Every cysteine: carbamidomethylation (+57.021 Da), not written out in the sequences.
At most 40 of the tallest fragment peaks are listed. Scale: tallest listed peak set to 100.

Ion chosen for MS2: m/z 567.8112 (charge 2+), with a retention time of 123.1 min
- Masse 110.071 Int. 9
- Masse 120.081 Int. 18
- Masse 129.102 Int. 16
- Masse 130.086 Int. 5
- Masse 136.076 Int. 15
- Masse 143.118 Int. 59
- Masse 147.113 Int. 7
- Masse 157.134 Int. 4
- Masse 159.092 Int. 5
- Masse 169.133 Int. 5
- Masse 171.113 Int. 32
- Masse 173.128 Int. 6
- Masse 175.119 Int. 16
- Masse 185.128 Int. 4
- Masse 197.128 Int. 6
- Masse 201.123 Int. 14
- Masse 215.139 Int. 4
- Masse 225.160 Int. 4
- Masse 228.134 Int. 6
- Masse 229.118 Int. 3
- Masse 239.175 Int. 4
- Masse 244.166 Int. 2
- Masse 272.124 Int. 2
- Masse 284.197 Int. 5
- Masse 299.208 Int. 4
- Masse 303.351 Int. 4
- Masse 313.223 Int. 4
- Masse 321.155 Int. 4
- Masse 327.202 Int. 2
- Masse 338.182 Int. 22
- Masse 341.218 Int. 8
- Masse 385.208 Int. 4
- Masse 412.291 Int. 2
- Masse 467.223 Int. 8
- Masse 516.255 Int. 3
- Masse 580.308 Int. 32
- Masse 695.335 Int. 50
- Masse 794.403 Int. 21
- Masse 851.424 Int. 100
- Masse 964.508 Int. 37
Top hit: GILGVDLEYR
Match confidence: very high
Other contenders: -
PTMs: none
Chemical formula: C51H83N13O16
Precursor error: -0.2 ppm
Share of listed intensity explained: 79%
Backbone bonds with an ion: 8 of 9
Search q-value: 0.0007
Observed mass: 1133.608 Da
Stretches of unproven order: G1-I2
Interpreted peaks:
* 175.119 = y1
* 338.182 = y2
* 467.223 = y3
* 580.308 = y4
* 695.335 = y5
* 794.403 = y6
* 851.424 = y7
* 964.508 = y8
* 171.113 = b2
* 284.197 = b3
* 341.218 = b4
* 321.155 = y2-NH3
* 143.118 = a2
* 313.223 = a4
* 201.123 = int(DL-CO)
* 229.118 = int(DL)
* 272.124 = int(GVD)
* 385.208 = int(LGVD)
* 136.076 = imm Y

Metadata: Cleavage enzyme: trypsin.